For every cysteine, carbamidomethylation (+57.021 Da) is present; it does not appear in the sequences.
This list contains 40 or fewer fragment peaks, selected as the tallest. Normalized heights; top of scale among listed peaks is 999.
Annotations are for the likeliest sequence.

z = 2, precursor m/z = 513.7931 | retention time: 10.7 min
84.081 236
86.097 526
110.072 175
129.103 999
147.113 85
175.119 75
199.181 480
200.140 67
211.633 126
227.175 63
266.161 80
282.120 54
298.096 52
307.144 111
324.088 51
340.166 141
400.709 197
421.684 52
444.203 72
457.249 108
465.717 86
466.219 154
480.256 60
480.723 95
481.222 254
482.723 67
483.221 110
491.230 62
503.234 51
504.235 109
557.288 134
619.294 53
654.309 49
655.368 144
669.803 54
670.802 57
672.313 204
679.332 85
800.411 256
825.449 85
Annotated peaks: y1 = 147.113 | y2 = 307.144 | y3 = 444.203 | y4 = 557.288 | y5 = 672.313 | y6 = 800.411 | y6++ = 400.709 | y7++ = 457.249 | b2 = 227.175 | y1-H2O = 129.103 | y5-H2O = 654.309 | a2 = 199.181 | internal-HC = 298.096 | K-NH3 immonium = 84.081 | L/I immonium = 86.097 | H immonium = 110.072
Candidate peptides:
#1 IIKDIHCK, probability 99%
Modified residues: only the fixed ones; Calculated monoisotopic mass: 1025.5692 Da; Matched intensity: 63%; Bond coverage: 7 of 7; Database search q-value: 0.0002; Species: Mus musculus; Measured neutral mass: 1025.572 Da; Residues the ladder does not order: none

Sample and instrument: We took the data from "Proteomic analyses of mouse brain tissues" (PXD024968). Organism(s): Mus musculus. The protease here was trypsin. Peptides were fragmented with HCD and the spectra were recorded on Q Exactive HF.